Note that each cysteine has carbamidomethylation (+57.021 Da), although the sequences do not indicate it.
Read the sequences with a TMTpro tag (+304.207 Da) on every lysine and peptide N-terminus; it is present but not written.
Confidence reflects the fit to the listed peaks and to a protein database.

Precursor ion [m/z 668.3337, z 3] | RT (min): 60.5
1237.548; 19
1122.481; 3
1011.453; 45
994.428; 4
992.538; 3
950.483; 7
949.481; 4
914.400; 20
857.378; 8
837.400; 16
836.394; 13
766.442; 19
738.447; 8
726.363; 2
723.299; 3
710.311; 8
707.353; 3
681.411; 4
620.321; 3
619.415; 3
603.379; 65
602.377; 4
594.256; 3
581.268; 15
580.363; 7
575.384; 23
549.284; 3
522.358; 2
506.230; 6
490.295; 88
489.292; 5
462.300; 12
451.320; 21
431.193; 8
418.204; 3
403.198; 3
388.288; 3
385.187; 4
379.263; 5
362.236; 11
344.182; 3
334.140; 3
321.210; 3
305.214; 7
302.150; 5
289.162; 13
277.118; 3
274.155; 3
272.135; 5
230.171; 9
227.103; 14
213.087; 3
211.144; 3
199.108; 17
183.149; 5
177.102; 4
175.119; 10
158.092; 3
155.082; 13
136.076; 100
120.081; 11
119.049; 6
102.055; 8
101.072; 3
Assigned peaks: 175.119 (y1 +R); 289.162 (y2 +N); 418.204 (y3 +E); 581.268 (y4 +Y); 710.311 (y5 +E); 857.378 (y6 +F); 914.400 (y7 +G); 1011.453 (y8 +P); 506.230 (y8++); 1237.548 (y10 +PE); 362.236 (b1 +G); 490.295 (b2 +Q); 603.379 (b3 +I); 766.442 (b4 +Y); 992.538 (b6 +PE); 158.092 (y1-NH3); 272.135 (y2-NH3); 994.428 (y8-NH3); 1122.481 (y9-H2O); 462.300 (a2); 575.384 (a3); 738.447 (a4); 155.082 (int. PG); 199.108 (int. PE-CO); 227.103 (int. PE); 277.118 (int. FE); 302.150 (int. PGF); 334.140 (int. GFE); 431.193 (int. EPGF); 594.256 (int. PGFEY); 723.299 (int. PGFEYE); 101.072 (imm Q); 102.055 (imm E); 120.081 (imm F); 136.076 (imm Y); 305.214 (tag ion)
First choice: GQIYPEPGFEYENR 99%
Mods: only the fixed ones
Calculated mass: 2001.9757 Da
Explained intensity: 80%
Cleavages seen: 12 of 13
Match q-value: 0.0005
Source protein: Delta(24)-sterol reductase (DIM, Q39085)
Precursor neutral mass: 2001.979 Da
Order taken from the database: P5-E6
Probably mixed in: EDASEIIQQTEK [z=3] - 451.320 (y1); 549.284 (b2); 580.363 (y2); 620.321 (b3); 681.411 (y3); 707.353 (b4); 836.394 (b5); 949.481 (b6)

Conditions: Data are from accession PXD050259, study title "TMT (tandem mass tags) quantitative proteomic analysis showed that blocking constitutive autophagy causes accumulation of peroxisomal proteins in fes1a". organism=Arabidopsis thaliana. Sample details: material: seedlings; medium: MS solid medium. The digest was prepared with trypsin. Acquisition details: instrument Q Exactive HF, fragmentation HCD.